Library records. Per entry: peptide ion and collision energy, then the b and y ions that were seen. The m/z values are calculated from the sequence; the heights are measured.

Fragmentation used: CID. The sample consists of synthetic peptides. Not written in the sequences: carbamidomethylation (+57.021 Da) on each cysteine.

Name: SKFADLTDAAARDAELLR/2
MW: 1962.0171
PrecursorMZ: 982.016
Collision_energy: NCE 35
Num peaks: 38
401.287 210 y(3)
434.240 30 b(4)
475.235 30 b(9)++
510.753 10 b(10)++
530.330 110 y(4)
543.307 110 y(10)++
546.272 20 b(11)++
549.267 170 b(5)
601.367 759 y(5)
651.344 40 y(12)++
662.351 100 b(6)
681.836 70 b(13)++
707.886 969 y(13)++
716.394 200 y(6)
717.355 50 b(14)++
763.398 80 b(7)
765.400 20 y(14)++
781.876 90 b(15)++
872.495 100 y(7)
874.452 50 y(16)++
878.425 909 b(8)
894.960 120 b(17)++
938.500 110 y(17)++
943.532 300 y(8)
949.463 350 b(9)
1014.569 250 y(9)
1020.500 160 b(10)
1085.606 999 y(10)
1091.537 70 b(11)
1200.633 130 y(11)
1247.638 90 b(12)
1301.681 120 y(12)
1362.665 699 b(13)
1414.765 210 y(13)
1433.702 70 b(14)
1562.745 220 b(15)
1675.829 30 b(16)
1788.913 120 b(17)

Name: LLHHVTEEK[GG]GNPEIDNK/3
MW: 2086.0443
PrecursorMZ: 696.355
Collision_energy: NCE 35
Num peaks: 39
227.175 40 b(2)
251.150 10 b(4)++
261.156 293 y(2)
358.185 91 y(6)++
364.234 121 b(3)
376.183 182 y(3)
415.206 50 y(7)++
415.730 30 b(7)++
480.251 71 b(8)++
489.267 172 y(4)
501.293 61 b(4)
564.786 313 y(9)++
600.362 252 b(5)
601.320 676 b(9)++
618.309 61 y(5)
629.307 71 y(10)++
629.831 383 b(10)++
686.852 727 b(11)++
701.409 81 b(6)
715.362 999 y(6)
735.378 71 b(12)++
744.352 161 y(12)++
793.886 81 y(13)++
799.900 232 b(13)++
829.405 202 y(7)
830.452 242 b(7)
856.442 424 b(14)++
862.416 464 y(14)++
886.427 494 y(8)
913.955 928 b(15)++
930.945 293 y(15)++
959.495 232 b(8)
970.977 81 b(16)++
987.487 40 y(16)++
1128.564 40 y(9)
1201.632 20 b(9)
1257.607 10 y(10)
1258.654 20 b(10)
1372.697 50 b(11)

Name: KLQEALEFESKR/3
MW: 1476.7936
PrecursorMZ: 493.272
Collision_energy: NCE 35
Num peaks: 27
175.119 40 y(1)
195.627 30 y(3)++
242.186 40 b(2)
250.147 10 b(4)++
260.148 10 y(4)++
303.214 30 y(2)
333.682 440 y(5)++
370.245 20 b(3)
390.246 310 y(3)
398.203 70 y(6)++
406.729 30 b(7)++
454.745 60 y(7)++
499.287 20 b(4)
519.289 260 y(4)
554.785 90 y(9)++
570.325 150 b(5)
618.815 220 y(10)++
666.357 420 y(5)
675.357 999 y(11)++
683.409 160 b(6)
795.400 220 y(6)
812.451 250 b(7)
908.484 20 y(7)
959.520 30 b(8)
979.521 20 y(8)
1088.562 10 b(9)
1108.563 20 y(9)

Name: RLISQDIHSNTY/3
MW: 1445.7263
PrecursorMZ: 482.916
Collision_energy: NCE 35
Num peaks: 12
182.081 120 y(1)
283.129 20 y(2)
357.201 10 b(6)++
383.277 40 b(3)
413.743 20 b(7)++
470.309 20 b(4)
525.788 10 b(9)++
582.810 100 b(10)++
598.367 10 b(5)
633.333 999 b(11)++
713.394 50 b(6)
826.478 10 b(7)

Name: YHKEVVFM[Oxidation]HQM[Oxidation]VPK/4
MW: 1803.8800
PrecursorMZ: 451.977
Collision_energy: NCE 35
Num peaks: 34
147.113 33 y(1)
186.761 67 b(4)+++
215.116 33 b(3)++
244.166 166 y(2)
279.637 67 b(4)++
301.130 266 b(2)
301.829 67 b(7)+++
309.668 67 y(5)++
329.171 300 b(5)++
350.841 100 b(8)+++
378.197 433 y(6)++
383.525 166 y(9)+++
396.527 200 b(9)+++
416.547 67 y(10)+++
429.224 166 b(3)
439.213 366 b(10)+++
488.225 333 b(11)+++
490.269 133 y(4)
502.260 300 y(12)+++
521.248 100 b(12)+++
525.249 999 y(8)++
547.946 866 y(13)+++
558.267 100 b(4)
574.783 533 y(9)++
594.287 233 b(9)++
618.328 100 y(5)
624.317 100 y(10)++
657.336 100 b(5)
658.316 67 b(10)++
688.839 100 y(11)++
731.834 166 b(11)++
755.387 67 y(6)
756.404 67 b(6)
781.368 166 b(12)++

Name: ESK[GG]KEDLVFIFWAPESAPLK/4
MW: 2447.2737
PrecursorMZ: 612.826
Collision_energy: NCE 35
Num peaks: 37
258.163 10 y(5)++
357.250 40 y(3)
358.682 10 b(5)++
371.211 909 y(7)++
406.729 170 y(8)++
428.287 50 y(4)
472.738 10 b(7)++
484.257 30 b(11)+++
499.769 60 y(9)++
515.319 90 y(5)
522.272 40 b(8)++
546.284 350 b(12)+++
569.963 659 b(13)+++
573.303 30 y(10)++
587.315 40 b(4)
595.806 50 b(9)++
602.314 10 b(14)+++
644.361 90 y(6)
645.328 30 b(15)+++
652.348 140 b(10)++
674.339 80 b(16)+++
698.018 20 b(17)+++
703.379 20 y(12)++
725.882 470 b(11)++
730.369 20 b(18)+++
741.414 999 y(7)
744.740 20 y(18)+++
752.914 20 y(13)++
768.063 20 b(19)+++
773.751 20 y(19)+++
809.456 60 y(14)++
812.451 90 y(8)
818.922 330 b(12)++
831.384 10 b(6)
854.441 599 b(13)++
866.969 20 y(15)++
998.531 30 y(9)